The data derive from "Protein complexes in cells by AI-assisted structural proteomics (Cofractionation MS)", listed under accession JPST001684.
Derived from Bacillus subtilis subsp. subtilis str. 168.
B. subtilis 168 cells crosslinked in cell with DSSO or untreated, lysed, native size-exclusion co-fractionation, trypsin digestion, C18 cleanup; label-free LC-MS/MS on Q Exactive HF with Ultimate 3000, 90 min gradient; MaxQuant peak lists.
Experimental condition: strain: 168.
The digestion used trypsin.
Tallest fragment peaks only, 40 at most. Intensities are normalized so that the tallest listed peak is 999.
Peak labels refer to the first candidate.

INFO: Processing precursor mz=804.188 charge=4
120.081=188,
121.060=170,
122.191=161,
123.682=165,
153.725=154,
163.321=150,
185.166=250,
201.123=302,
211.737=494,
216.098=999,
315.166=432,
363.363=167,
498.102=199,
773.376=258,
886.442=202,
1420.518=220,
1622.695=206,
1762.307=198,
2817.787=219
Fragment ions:
ion	m/z
b2	216.098
b3	315.166
Suggested sequence: SQVVLIDITGVPVVDTM(+15.99)VAHHIIQASEAVR
How sure: 0.60
Close rivals: nothing close
Observed mass: 3212.723 Da